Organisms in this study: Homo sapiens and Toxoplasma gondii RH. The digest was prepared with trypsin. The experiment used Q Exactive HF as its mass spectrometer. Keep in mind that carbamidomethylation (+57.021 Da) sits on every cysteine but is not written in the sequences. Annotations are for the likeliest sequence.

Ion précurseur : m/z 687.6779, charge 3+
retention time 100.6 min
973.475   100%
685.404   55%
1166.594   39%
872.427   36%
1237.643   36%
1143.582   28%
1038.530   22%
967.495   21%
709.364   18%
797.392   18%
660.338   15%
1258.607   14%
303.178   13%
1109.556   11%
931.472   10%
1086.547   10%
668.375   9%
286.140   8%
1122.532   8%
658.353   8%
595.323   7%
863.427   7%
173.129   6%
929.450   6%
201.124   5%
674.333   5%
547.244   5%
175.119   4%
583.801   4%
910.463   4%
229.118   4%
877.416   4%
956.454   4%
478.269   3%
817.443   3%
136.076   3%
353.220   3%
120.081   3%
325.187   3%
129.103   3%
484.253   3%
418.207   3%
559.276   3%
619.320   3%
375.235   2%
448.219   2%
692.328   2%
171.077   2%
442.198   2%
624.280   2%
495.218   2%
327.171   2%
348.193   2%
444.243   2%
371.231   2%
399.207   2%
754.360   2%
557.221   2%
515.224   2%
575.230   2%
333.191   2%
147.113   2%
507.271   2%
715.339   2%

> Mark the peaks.
175.12  y(1)
303.18  y(2)
418.21  y(3)
547.24  y(4)
660.34  y(5)
797.39  y(6)
967.50  y(8)
484.25  y(8)(2+)
1038.53  y(9)
1166.59  y(11)
583.80  y(11)(2+)
1237.64  y(12)
619.32  y(12)(2+)
201.12  b(2)
348.19  b(3)
877.42  b(8)-18
173.13  a(2)
495.22  internal-HIED
120.08  imm F
136.08  imm Y

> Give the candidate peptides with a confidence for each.
1. TVFAYNQAGAAGLHIEDQR	0.99

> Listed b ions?
b2 and b3.

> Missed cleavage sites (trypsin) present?
Zero.

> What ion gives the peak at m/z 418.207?
m/z 418.207 = y(3); the last 3 residues (DQR), charge 1+.